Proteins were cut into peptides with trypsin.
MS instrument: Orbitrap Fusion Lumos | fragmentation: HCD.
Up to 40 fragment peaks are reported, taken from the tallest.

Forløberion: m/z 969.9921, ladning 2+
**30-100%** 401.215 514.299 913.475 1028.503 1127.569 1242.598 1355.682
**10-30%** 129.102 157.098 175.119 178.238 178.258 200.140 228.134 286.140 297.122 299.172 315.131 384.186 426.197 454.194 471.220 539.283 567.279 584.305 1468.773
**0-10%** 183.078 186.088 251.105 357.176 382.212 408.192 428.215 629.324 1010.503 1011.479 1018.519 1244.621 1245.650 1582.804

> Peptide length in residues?
18 residues.

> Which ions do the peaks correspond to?
mz,ion
175.119,y(1)
401.215,y(3)
514.299,y(4)
629.324,y(5)
913.475,y(8)
1028.503,y(9)
1127.569,y(10)
1242.598,y(11)
1355.682,y(12)
1468.773,y(13)
1582.804,y(14)
157.098,b(2)
286.140,b(3)
357.176,b(4)
471.220,b(5)
584.305,b(6)
384.186,y(3)-NH3
1011.479,y(9)-NH3
454.194,b(5)-NH3
567.279,b(6)-NH3
129.102,a(2)
186.088,AN internal
200.140,NI-CO internal
228.134,NI internal
297.122,EAN-H2O internal
299.172,ANI internal
315.131,EAN internal
428.215,EANI internal

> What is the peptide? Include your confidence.
GVEANIIDVDGNLDLPER
Confidence: secure, 99%